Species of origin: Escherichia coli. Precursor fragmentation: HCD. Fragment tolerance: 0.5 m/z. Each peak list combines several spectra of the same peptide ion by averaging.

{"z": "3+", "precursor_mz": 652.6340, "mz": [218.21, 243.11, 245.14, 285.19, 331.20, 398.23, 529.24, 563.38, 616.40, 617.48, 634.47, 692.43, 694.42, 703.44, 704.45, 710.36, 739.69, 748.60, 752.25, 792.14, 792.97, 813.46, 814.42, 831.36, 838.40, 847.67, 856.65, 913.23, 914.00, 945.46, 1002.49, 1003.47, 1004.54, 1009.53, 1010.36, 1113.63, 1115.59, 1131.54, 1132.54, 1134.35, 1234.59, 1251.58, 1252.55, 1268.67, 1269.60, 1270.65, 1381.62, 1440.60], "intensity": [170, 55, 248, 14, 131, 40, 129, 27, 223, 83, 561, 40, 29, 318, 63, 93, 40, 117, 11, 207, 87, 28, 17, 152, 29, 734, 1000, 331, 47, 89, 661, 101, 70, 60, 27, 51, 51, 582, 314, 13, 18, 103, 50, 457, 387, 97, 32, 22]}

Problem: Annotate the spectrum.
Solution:
| m/z | ion |
|---|---|
| 529.24 | y4 |
| 616.40 | y5 +S |
| 703.44 | y6 +S |
| 831.36 | y7 +Q |
| 945.46 | y8 +N |
| 1002.49 | y9 +G |
| 1131.54 | y10 +E |
| 1268.67 | y11 +H |
| 634.47 | y11(2+) |
| 1381.62 | y12 +I |
| 748.60 | y13(2+) +N |
| 792.14 | y14(2+) +S |
| 856.65 | y15(2+) +E |
| 913.23 | y16(2+) +I |
| 245.14 | b2 +MI |
| 563.38 | b10(2+) |
| 813.46 | y7-H2O |
| 1113.63 | y10-H2O |
| 1251.58 | y11-NH3 |
| 617.48 | y5 isotope |
| 704.45 | y6 isotope |
| 814.42 | y7-H2O isotope |
| 1003.47 | y9 isotope |
| 1132.54 | y10 isotope |
| 1252.55 | y11-NH3 isotope |
| 1269.60 | y11 isotope |

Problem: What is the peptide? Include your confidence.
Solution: MIESNIHEGNQSSEQPR, almost certain

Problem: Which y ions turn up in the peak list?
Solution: y4, y5, y6, y7, y8, y9, y10, y11, y12, y13, y14, y15 and y16.

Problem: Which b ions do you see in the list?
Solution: b2 and b10.

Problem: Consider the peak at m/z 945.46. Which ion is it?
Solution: The identity of the m/z 945.46 peak is y8: the last 8 residues (NQSSEQPR), charge 1+.

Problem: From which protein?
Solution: Phospho-2-dehydro-3-deoxyheptonate aldolase, Tyr-sensitive (aroF, P00888), residues 301 to 317.